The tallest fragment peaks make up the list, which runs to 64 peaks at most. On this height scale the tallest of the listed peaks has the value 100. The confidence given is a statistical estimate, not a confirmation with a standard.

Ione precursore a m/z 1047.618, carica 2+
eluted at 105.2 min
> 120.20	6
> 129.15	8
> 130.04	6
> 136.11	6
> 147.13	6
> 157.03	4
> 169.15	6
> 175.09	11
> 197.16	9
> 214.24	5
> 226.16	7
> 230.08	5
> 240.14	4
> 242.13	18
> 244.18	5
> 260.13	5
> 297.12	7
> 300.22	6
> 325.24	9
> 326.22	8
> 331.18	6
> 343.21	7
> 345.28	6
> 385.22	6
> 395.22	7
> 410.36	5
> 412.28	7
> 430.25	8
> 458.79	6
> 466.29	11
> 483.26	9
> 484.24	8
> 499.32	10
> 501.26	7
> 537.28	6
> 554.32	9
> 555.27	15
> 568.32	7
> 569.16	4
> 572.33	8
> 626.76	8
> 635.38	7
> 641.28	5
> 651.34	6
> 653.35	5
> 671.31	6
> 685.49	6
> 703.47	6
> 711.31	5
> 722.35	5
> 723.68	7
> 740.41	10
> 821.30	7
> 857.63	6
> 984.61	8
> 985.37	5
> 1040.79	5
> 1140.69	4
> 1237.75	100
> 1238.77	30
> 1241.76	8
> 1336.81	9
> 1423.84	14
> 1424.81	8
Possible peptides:
1. QLTSAAVSVPGVLLTQIAAVR 0.99
Calculated monoisotopic mass: 2093.2208 Da
Share of listed intensity explained: 56%
Peaks accounted for:
175.09  y(1)
345.28  y(3)
984.61  y(9)
1140.69  y(11)
1237.75  y(12)
1423.84  y(14)
242.13  b(2)
343.21  b(3)
430.25  b(4)
501.26  b(5)
572.33  b(6)
671.31  b(7)
157.03  y(1)-H2O
325.24  b(3)-H2O
412.28  b(4)-H2O
483.26  b(5)-H2O
554.32  b(6)-H2O
555.27  b(6)-NH3
653.35  b(7)-H2O
214.24  a(2)
740.41  b(8)-H2O or y(7)-H2O
1336.81  y(13) or b(14)
1238.77  y(12) M+1
1424.81  y(14) M+1

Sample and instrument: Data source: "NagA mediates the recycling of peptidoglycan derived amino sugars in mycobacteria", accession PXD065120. The material is from Mycolicibacterium smegmatis. Conditions of this sample: material: whole cells; medium: Middlebrook 7H9; time: mid-exponential phase (OD600 0.8); genotype: nagA deletion mutant. Digestion was done with trypsin. Instrument | Orbitrap Fusion. Fragment tolerance: 0.5 m/z.